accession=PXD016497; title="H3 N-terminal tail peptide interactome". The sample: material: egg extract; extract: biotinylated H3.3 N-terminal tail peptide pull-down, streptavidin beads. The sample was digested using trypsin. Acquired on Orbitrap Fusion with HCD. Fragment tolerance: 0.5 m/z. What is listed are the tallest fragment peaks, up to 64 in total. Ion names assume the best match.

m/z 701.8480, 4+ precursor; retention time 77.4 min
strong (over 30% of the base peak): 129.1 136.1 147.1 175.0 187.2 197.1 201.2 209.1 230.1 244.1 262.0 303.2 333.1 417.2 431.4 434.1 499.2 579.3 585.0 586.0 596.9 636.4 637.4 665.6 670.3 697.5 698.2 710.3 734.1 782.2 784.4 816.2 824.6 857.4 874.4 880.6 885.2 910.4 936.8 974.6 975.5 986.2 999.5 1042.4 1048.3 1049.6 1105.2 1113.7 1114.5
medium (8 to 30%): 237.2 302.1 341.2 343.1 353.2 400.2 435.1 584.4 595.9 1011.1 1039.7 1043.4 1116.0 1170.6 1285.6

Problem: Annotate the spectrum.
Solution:
m/z 147.1: y1
m/z 303.2: y2
m/z 636.4: y4
m/z 584.4: y8(2+)
m/z 734.1: y11(2+)
m/z 784.4: y12(2+)
m/z 910.4: y14(2+)
m/z 974.6: y15(2+)
m/z 1048.3: y16(2+)
m/z 1113.7: y17(2+)
m/z 1170.6: y18(2+)
m/z 237.2: b2
m/z 579.3: b5
m/z 710.3: b6
m/z 857.4: b7
m/z 129.1: y1-H2O
m/z 209.1: a2
m/z 697.5: precursor-H2O(4+)

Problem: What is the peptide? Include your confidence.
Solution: HVDNIMFENHTIADRFLDFWRK
Match probability: 99%

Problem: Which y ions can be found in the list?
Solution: y1, y2, y4, y8, y11, y12, y14, y15, y16, y17 and y18.

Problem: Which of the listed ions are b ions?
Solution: b2, b5, b6 and b7.

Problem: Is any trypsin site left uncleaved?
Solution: The missed-cleavage count is 2, with no cut after R15 and R21.